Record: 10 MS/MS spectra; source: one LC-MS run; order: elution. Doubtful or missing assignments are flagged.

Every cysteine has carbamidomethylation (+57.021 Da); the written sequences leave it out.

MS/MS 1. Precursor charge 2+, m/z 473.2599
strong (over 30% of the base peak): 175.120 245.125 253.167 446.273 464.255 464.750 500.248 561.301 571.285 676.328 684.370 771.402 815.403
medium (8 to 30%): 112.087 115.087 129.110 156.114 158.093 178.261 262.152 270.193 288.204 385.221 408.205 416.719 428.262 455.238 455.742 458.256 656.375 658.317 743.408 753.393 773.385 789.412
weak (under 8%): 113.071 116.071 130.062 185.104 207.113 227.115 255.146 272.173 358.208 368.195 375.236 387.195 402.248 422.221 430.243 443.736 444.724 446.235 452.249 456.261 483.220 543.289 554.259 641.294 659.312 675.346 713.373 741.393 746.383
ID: IRDDALSR
P(correct): 0.99
Taxon: Rhizobium etli
Assignments:
mz,ion
112.087,imm R-17
158.093,y1-17
175.120,y1
245.125,y2-17
253.167,b2-17
262.152,y2
270.193,b2
358.208,y3-17
368.195,b3-17
375.236,y3
385.221,b3
408.205,y7-17^2
416.719,y7^2
428.262,y4-18
446.273,y4
464.255,parent-18^2
464.750,parent-17^2
483.220,b4-17
500.248,b4
543.289,y5-18
554.259,b5-17
561.301,y5
571.285,b5
656.375,a6
658.317,y6-18
676.328,y6
684.370,b6
743.408,a7
753.393,b7-18
771.402,b7
815.403,y7-17

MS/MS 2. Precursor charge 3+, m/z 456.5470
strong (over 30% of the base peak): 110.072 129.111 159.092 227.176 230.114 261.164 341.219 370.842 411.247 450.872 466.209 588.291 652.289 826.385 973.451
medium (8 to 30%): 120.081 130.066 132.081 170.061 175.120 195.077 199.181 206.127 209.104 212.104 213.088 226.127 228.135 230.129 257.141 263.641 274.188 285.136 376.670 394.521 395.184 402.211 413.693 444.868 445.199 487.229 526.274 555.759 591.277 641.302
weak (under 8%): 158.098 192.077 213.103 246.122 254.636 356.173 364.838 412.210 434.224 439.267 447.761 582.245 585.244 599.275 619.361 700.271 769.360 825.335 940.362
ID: WAHFGQDDHVR
P(correct): 0.99
Taxon: Rhizobium etli
Assignments:
mz,ion
110.072,imm H
120.081,imm F
159.092,imm W
175.120,y1
206.127,y3^2
230.129,a2
254.636,y4-18^2
263.641,y4^2
274.188,y2
356.173,internal AHF
370.842,y9^3
376.670,y6-17^2
394.521,y10^3
395.184,b3
411.247,y3
413.693,y7^2
450.872,parent-17^3
487.229,y8^2
526.274,y4
555.759,y9^2
591.277,y10^2
599.275,b5
641.302,y5
769.360,y6
825.335,b7-17
826.385,y7
940.362,b8-17
973.451,y8

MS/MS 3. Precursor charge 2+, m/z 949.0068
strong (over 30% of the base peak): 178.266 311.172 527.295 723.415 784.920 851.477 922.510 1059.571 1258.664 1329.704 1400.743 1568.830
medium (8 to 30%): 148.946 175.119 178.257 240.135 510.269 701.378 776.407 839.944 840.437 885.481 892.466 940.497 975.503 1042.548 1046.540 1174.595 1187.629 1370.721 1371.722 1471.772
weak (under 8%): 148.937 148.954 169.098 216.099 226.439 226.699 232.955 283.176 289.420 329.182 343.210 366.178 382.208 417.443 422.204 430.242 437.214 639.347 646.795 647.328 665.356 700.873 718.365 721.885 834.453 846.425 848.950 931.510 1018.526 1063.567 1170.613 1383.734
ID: ISQPAAAAQHAQPVPSPAR
P(correct): 0.99
Taxon: Rhizobium etli
Assignments:
mz,ion
169.098,internal PA
175.119,y1
216.099,internal SQ
240.135,internal PAA
311.172,b3-18
329.182,b3
343.210,y3
382.208,internal PAAAA
430.242,y4
510.269,y5-17
527.295,y5
639.347,b7
665.356,y13^2
700.873,y14^2
723.415,y7
776.407,y16-17^2
784.920,y16^2
834.453,y8-17
839.944,y17-18^2
840.437,y17-17^2
848.950,y17^2
851.477,y8
892.466,y18^2
922.510,y9
940.497,parent-17^2
975.503,b10
1042.548,y10-17
1046.540,b11
1059.571,y10
1170.613,y11-17
1174.595,b12
1187.629,y11
1258.664,y12
1329.704,y13
1370.721,b14
1371.722,b14 M+1
1400.743,y14
1471.772,y15
1568.830,y16

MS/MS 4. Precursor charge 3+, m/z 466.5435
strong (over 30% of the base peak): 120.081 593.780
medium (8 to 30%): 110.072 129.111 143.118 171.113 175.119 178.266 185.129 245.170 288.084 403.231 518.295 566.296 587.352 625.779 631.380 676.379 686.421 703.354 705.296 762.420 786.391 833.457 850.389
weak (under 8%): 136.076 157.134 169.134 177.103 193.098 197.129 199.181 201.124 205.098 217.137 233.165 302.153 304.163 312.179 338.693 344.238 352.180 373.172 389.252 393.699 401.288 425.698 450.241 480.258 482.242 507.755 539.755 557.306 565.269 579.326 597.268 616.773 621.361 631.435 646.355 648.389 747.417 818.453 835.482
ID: FGDDIM(+15.99)HYVER
P(correct): 0.99
Taxon: Rhizobium etli
Assignments:
mz,ion
110.072,imm H
120.081,imm F
136.076,imm Y
175.119,y1
177.103,a2
205.098,b2
288.084,internal GDD
304.163,y2
352.180,y5^2
393.699,y6-64^2
403.231,y3
425.698,y6^2
450.241,y7-64^2
482.242,y7^2
507.755,y8-64^2
539.755,y8^2
565.269,y9-64^2
566.296,y4
593.780,y10-64^2
597.268,y9^2
616.773,y10-18^2
625.779,y10^2
703.354,y5
786.391,y6-64
850.389,y6
Likely interfering peptide: VAMIEITR (2+, m/z 466.77): b2 171.113, b3 302.153, y3 389.252, y4 518.295, y5 631.380, y6 762.420, y7 833.457

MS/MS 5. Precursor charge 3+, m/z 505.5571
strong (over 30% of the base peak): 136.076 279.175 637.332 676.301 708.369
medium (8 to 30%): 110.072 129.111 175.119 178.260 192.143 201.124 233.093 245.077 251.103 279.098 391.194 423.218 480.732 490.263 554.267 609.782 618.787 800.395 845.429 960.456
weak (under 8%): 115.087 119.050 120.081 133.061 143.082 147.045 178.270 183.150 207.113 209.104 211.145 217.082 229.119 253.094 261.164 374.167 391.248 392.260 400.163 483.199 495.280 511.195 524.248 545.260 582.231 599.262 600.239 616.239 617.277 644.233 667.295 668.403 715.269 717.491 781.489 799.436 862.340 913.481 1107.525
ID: YDEFDHAFVSER
P(correct): 0.99
Taxon: Rhizobium etli
Assignments:
mz,ion
110.072,imm H
120.081,imm F
136.076,imm Y
175.119,y1
209.104,internal HA
217.082,internal SE
245.077,internal DE
251.103,a2
253.094,internal DH
279.098,b2
374.167,y3-17
391.194,y3
400.163,internal FDH
423.218,y7^2
480.732,y8^2
490.263,y4
545.260,y9-18^2
554.267,y9^2
609.782,y10-18^2
618.787,y10^2
637.332,y5
667.295,y11-18^2
676.301,y11^2
708.369,y6
845.429,y7
960.456,y8
1107.525,y9

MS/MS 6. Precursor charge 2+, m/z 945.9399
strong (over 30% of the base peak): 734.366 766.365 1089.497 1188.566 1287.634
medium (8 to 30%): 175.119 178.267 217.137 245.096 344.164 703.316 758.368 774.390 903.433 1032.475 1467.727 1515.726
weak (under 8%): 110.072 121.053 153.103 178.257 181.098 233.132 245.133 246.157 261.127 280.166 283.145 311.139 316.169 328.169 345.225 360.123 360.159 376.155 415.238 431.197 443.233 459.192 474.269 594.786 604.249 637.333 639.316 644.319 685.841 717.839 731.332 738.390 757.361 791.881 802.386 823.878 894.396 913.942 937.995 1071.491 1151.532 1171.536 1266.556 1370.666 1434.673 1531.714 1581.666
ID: MLDPM(+15.99)VVGEEHYEVAR
P(correct): 0.99
Taxon: Rhizobium etli
Assignments:
mz,ion
110.072,imm H
175.119,y1
217.137,a2
245.096,internal PM(+15.99)
245.133,b2
246.157,y2
344.164,internal PM(+15.99)V
345.225,y3
360.123,internal DPM(+15.99)
360.159,b3
443.233,internal PM(+15.99)VV
459.192,internal DPM(+15.99)V
474.269,y4
594.786,y10^2
604.249,b5
637.333,y5
639.316,b6-64
644.319,y11^2
685.841,y12-64^2
703.316,b6
717.839,y12^2
734.366,y13-64^2
738.390,b7-64
757.361,y6-17
766.365,y13^2
774.390,y6
791.881,y14-64^2
802.386,b7
823.878,y14^2
903.433,y7
913.942,parent-64^2
1032.475,y8
1071.491,y9-18
1089.497,y9
1171.536,y10-17
1188.566,y10
1287.634,y11
1370.666,y12-64
1434.673,y12
1467.727,y13-64
1531.714,y13

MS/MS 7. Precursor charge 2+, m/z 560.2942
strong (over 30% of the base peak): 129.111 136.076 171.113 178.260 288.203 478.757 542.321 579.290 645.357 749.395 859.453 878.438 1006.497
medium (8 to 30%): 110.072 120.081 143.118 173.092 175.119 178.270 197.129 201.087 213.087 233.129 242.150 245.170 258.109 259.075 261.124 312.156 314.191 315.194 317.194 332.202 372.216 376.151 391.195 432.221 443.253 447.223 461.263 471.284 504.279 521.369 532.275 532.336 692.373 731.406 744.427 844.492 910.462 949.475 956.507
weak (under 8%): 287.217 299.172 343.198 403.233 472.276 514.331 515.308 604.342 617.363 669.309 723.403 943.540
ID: LGAEGLFDAAR
P(correct): 0.99
Taxon: Rhizobium etli
Assignments:
mz,ion
120.081,imm F
143.118,a2
171.113,b2
175.119,y1
242.150,b3
258.109,internal GAE
317.194,y3
432.221,y4
447.223,internal EGLF
579.290,y5
692.373,y6
749.395,y7
878.438,y8
949.475,y9
1006.497,y10
Likely interfering peptide: YPDVIEDIR (2+, m/z 560.29): b2 261.124, y2 288.203, b3 376.151, y3 403.233, y4 532.275, y5 645.357, y6 744.427, y7 859.453, y8 956.507

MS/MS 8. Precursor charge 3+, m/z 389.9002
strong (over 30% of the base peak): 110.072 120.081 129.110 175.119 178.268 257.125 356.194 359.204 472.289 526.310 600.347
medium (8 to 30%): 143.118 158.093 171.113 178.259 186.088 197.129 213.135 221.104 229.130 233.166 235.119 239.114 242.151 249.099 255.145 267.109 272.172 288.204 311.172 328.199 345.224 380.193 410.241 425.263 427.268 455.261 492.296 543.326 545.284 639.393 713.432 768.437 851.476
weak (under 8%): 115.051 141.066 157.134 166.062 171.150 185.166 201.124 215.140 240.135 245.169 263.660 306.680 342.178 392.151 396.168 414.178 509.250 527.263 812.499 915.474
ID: GGAAVVLGALSPR
P(correct): 0.99
Taxon: Rhizobium etli
Assignments:
mz,ion
115.051,b2
143.118,internal AV-28
158.093,a3
171.113,internal AV
175.119,y1
186.088,b3
201.124,internal LS
229.130,a4
239.114,b4-18
242.151,internal AAV
255.145,y2-17
257.125,b4
272.172,y2
328.199,a5
342.178,y3-17
356.194,b5
359.204,y3
427.268,a6
455.261,b6
472.289,y4
543.326,y5
600.347,y6
713.432,y7
812.499,y8

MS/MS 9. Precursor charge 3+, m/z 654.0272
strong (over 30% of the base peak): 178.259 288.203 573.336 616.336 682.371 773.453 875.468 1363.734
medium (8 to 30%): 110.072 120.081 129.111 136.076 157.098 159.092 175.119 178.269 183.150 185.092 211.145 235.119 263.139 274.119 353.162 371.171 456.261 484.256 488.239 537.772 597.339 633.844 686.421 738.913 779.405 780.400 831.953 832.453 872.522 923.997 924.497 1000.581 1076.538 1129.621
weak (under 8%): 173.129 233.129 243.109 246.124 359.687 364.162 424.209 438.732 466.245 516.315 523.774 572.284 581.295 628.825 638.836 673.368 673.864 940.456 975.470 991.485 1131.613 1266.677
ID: IPSWLPHEQVSLGLDLR
P(correct): 0.60
Also possible: LPSWLPHEQVSLGLDLR - 0.35
I/L variants: identical fragment masses.
Assignments (best match):
mz,ion
110.072,imm H
157.098,internal PS-28
159.092,imm W
175.119,y1
183.150,a2
185.092,internal PS
211.145,b2
235.119,internal PH
246.124,internal SW-28
274.119,internal SW
288.203,y2
353.162,internal PSW-18
364.162,internal PHE
371.171,internal PSW
456.261,a4
466.245,b4-18
484.256,b4
516.315,y4
573.336,y5
597.339,b5
616.336,y16^3
628.825,b11-18^2
633.844,y11^2
673.368,y12-18^2
673.864,y12-17^2
682.371,y12^2
686.421,y6
738.913,y13^2
773.453,y7
831.953,y14^2
832.453,y14^2 M+1
872.522,y8
875.468,y15^2
923.997,y16^2
924.497,y16^2 M+1
1000.581,y9
1129.621,y10
1266.677,y11
1363.734,y12

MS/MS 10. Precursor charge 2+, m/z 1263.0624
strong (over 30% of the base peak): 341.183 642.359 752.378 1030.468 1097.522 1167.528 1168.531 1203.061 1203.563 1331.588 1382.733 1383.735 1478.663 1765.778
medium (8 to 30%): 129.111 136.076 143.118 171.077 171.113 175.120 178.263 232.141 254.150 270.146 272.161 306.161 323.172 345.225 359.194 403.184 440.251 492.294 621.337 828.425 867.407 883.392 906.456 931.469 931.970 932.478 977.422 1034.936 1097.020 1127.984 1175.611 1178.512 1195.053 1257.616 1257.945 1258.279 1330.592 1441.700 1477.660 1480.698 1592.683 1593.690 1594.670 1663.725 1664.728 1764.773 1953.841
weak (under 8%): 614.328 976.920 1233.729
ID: AVTSVDGMTADFYHYDMEFLGR
P(correct): 0.99
Taxon: Rhizobium etli
Assignments:
mz,ion
136.076,imm Y
143.118,a2
171.113,b2
175.120,y1
232.141,y2
254.150,b3-18
272.161,b3
341.183,b4-18
345.225,y3
359.194,b4
403.184,internal TSVD
440.251,b5-18
492.294,y4
621.337,y5
752.378,y6
867.407,y7
976.920,y16^2
1030.468,y8
1167.528,y9
1168.531,y9 M+1
1330.592,y10
1331.588,y10 M+1
1477.660,y11
1478.663,y11 M+1
1592.683,y12
1663.725,y13
1764.773,y14

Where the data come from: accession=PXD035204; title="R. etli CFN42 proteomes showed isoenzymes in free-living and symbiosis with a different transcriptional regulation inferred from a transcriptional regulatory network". The specimen is from Rhizobium etli CFN 42. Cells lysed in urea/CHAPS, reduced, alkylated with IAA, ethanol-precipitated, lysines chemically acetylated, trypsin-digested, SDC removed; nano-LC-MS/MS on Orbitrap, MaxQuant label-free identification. Recorded for this sample: strain: CFN42; material: free-living cells; setting: free-living culture; time: 6 h growth; medium: minimal medium with ammonium chloride and succinate. Protein cleavage by trypsin. Fragmentation was carried out by HCD, with LTQ as the instrument.